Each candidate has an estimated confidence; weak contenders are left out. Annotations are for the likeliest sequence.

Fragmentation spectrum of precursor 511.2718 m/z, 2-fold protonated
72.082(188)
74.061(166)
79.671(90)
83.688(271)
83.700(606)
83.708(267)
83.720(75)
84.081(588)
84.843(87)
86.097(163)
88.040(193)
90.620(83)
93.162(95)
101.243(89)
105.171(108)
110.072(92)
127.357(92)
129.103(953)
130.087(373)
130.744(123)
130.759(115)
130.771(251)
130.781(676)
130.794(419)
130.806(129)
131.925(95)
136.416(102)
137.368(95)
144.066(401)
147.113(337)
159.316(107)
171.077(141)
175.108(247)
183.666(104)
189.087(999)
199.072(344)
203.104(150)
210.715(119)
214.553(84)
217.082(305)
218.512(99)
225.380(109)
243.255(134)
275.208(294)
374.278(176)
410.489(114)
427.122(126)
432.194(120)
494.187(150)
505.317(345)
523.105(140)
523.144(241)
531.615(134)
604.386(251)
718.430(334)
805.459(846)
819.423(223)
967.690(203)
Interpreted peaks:
ion	m/z
y1 +K	147.113
y2 +K	275.208
y3 +V	374.278
y4 +M	505.317
y5 +V	604.386
y6 +N	718.430
y7 +S	805.459
b2 +DT	217.082
y1-18	129.103
y1-17	130.087
b2-18	199.072
a1	88.040
a2	189.087
int. SNVM	432.194
imm(V)	72.082
imm(T)	74.061
imm(K-17)	84.081
Proposed peptide: DTSNVMVKK
Reliability: 99%
Elemental formula: C42H76N12O15S
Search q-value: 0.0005
Source protein: Inverted formin-2 (INF2, Q27J81)
Protein positions: 133-141
Organism: Homo sapiens
Precursor neutral mass: 1020.529 Da

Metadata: Taxonomy: Homo sapiens. Recorded for this sample: material: leukemic blasts; clinical group: acute myeloid leukemia; extract: MHC class I peptides. A protease was not used on the sample before the peptides were measured. Acquisition instrument: Q Exactive HF.